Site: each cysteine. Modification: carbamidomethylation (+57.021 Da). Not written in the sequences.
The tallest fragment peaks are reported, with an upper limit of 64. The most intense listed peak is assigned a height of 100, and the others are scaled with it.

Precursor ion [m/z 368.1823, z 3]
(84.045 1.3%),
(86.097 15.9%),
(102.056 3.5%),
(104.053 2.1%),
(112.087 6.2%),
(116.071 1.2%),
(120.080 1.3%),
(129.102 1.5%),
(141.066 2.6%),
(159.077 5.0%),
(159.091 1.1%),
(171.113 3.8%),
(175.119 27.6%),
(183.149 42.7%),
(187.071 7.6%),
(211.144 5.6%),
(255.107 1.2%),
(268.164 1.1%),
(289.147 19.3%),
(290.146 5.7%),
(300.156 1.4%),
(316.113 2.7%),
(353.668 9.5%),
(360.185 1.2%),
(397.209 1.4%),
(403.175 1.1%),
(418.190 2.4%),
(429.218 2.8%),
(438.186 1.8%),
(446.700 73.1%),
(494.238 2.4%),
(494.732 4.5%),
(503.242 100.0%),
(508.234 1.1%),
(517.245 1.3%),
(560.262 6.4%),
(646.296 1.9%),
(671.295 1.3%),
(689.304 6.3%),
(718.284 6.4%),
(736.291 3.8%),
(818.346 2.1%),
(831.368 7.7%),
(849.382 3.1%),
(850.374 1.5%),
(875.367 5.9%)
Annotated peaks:
- y1, 175.119
- y2, 290.146
- y4(2+), 289.147
- y5(2+), 353.668
- y6(2+), 418.190
- y7(2+), 446.700
- y8(2+), 503.242
- b2, 211.144
- b3, 268.164
- b4, 397.209
- y3-NH3, 429.218
- y4-NH3, 560.262
- y5-NH3, 689.304
- y6-NH3, 818.346
- y7-NH3, 875.367
- y7-NH3(2+), 438.186
- y8-H2O(2+), 494.238
- y8-NH3(2+), 494.732
- a2, 183.149
- int(GE-CO), 159.077
- int(LG), 171.113
- int(GE), 187.071
- int(LGE), 300.156
- int(GEE), 316.113
- int(MRD), 403.175
- imm E-H2O, 84.045
- imm L/I, 86.097
- imm E, 102.056
- imm M, 104.053
- imm R-NH3, 112.087
Proposed peptide: PLGEEMRDR
Conf.: high, 99%
Not ruled out: -
Modified residues: none
Chemical formula: C44H75N15O16S
Calculated mass: 1101.5237 Da
Error: +1.2 ppm
Intensity explained: 91%
Backbone bonds with an ion: 7 of 8
Source protein: Apolipoprotein A-I (APOA1, P02647)
Location: 167-175
Cleavage: one end was not made by the enzyme

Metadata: The sample derives from Homo sapiens. Conditions of this sample: material: depleted plasma; treatment: adalimumab; clinical group: axial spondyloarthritis, non-responder. Digested with trypsin. For these measurements the instrument was Q Exactive HF.